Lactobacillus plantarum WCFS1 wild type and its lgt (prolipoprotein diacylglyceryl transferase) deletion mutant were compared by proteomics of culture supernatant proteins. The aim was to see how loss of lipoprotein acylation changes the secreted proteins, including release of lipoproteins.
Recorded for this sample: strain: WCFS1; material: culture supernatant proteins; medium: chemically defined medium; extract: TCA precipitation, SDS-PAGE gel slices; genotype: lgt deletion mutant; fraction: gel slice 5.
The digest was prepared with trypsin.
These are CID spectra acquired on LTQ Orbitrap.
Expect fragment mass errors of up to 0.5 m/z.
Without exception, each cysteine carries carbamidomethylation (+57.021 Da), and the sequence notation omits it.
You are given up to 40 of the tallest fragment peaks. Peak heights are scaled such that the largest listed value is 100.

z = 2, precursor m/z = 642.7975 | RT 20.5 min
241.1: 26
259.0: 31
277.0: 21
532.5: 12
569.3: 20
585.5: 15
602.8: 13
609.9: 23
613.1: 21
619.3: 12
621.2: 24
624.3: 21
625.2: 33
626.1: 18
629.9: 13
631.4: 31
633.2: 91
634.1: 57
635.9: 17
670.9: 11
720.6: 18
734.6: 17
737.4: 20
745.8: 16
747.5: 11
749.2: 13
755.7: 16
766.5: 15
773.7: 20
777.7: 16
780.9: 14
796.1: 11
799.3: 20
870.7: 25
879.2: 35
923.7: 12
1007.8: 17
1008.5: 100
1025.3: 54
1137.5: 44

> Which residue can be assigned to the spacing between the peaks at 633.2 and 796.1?
They sit 162.9 apart, and that matches tyrosine (Y) (residue mass 163.1).

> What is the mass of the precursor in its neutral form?
1283.580 Da, the result of (m/z minus 1.00728) times 2.

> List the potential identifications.
MKAGTYNLEEE
Certainty: near certain
Close rivals: none found

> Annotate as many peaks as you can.
* 277.0 = y_2
* 633.2 = y_5
* 796.1 = y_6
* 1025.3 = y_9
* 766.5 = b_7
* 879.2 = b_8
* 1008.5 = b_9
* 1137.5 = b_10
* 569.3 = b_10^2+
* 259.0 = y_2-H2O
* 749.2 = b_7-NH3
* 624.3 = a_6